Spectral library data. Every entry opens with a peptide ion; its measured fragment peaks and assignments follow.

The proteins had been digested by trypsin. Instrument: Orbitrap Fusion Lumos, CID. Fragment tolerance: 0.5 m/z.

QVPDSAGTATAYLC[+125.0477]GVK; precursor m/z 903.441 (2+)
531.14 3 y4
620.06 2
644.05 5
738.93 4
753.34 3
754.20 2
757.39 3
771.93 4
780.64 9
789.69 100 y15 2+
792.21 2
801.27 2
807.45 4 y6
818.09 2
821.06 2
824.21 3
867.93 2
872.35 2
874.88 3
876.63 4
878.09 3
880.90 2
884.88 2
885.67 25
894.23 16 p-H2O 2+
964.42 3
979.21 6
986.09 3
999.43 3 b11
1050.47 4 y9
1151.51 4 y10
1175.43 3
1208.60 10 y11
1215.43 2
1278.37 3
1279.56 3
1314.39 2
1315.54 2
1366.64 2 y13
1578.75 20 y15
Certainty: 0.99

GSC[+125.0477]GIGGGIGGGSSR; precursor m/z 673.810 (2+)
355.24 5
365.06 5
398.95 4
430.09 6 b4
463.11 8 y5
497.07 5
506.94 4
515.03 18 a5
520.06 46 y6
525.01 26 b5-H2O
543.10 23 b5
548.01 8
551.88 5
563.58 7
572.02 6 a6
582.06 6 b6-H2O
585.33 6
600.29 8 b6
601.62 26 y13 2+
629.23 14 a7
633.28 6 y7
644.20 4
655.45 14
656.44 9
664.77 51 p-H2O 2+
690.12 12 y8
713.98 4 b8
719.19 5
747.18 26 y9
776.03 5
799.08 6
804.24 100 y10
809.07 25 b9-H2O
827.29 15 b9
917.43 7 y11
974.29 13 y12
982.30 6
1101.41 5
1172.30 6 b14
1200.57 11
Certainty: 0.99